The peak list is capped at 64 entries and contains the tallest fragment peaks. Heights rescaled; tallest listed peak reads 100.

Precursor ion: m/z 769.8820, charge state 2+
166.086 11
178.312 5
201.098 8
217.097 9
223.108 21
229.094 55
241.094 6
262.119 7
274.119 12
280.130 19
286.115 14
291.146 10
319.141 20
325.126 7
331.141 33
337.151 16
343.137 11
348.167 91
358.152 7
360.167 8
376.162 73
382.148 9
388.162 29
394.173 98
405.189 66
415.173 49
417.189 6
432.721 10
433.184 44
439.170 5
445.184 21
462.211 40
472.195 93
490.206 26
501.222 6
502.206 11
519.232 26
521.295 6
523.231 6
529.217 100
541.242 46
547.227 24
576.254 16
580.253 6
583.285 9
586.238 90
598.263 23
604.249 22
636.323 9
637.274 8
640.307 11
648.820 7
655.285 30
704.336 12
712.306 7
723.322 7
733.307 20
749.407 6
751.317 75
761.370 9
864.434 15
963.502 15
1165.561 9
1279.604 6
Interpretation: RNLHDLDVSDNQL
Probability: 90%
Mods: none
Formula: C63H103N21O24
Calculated mass: 1537.7485 Da
Precursor error: +0.6 ppm
Observed mass: 1537.749 Da
Stretches of unproven order: R1-H4, S9-D10
Fragment assignments: b7^2 = 432.721, b4 = 521.295, b10^2 = 583.285, b5 = 636.323, b11^2 = 640.307, b12^2 = 704.336, b6 = 749.407, p-NH3^2 = 761.370, b7 = 864.434, b8 = 963.502, b10 = 1165.561, b11 = 1279.604

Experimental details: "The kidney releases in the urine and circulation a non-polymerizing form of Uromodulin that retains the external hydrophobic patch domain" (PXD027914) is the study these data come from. Sample origin: Homo sapiens. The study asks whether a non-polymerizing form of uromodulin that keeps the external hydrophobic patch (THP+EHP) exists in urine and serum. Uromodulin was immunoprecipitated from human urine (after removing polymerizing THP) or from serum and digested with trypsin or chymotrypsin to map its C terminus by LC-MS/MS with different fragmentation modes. Conditions of this sample: method: Orbitrap Fusion Lumos, chymotrypsin digest, EThcD. The protease used was chymotrypsin. Acquired with HCD fragmentation.